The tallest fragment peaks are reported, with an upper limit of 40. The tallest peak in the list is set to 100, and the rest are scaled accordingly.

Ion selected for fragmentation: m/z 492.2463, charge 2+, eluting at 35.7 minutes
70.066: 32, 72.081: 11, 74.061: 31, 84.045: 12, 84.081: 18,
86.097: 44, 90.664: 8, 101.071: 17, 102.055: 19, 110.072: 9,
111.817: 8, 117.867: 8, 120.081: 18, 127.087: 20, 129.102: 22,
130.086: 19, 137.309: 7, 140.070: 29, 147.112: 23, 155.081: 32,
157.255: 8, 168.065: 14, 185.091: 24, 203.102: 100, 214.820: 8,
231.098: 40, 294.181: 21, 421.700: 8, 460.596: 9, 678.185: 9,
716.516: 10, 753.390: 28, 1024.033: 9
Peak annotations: imm P at 70.07; a1 at 74.06; imm E-18 at 84.05; imm K-17 at 84.08; imm E at 102.06; imm F at 120.08; int. GP-28 at 127.09; y1-18 at 129.10; y1-17 at 130.09; y1 at 147.11; int. GP at 155.08; int. PS at 185.09; a2 at 203.10; b2 at 231.10; y2 at 294.18; y7 at 753.39
Plausible peptides:
#1 TEGPSAFFK	0.90
Modifications: none | Calculated monoisotopic mass: 982.4760 Da | Mass error: +2.1 ppm | Intensity explained: 68% | Cleavages seen: 3 of 8 | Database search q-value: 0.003 | Protein: ADP/ATP translocase (LOC103516169, A0A1S4EJU2) | Order not shown by the fragments: T1-E2, G3-F7

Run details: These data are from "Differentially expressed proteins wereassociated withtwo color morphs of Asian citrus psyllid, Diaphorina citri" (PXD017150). Sample organism: Diaphorina citri. The peptides result from digestion with trypsin. MS/MS acquired on Q Exactive.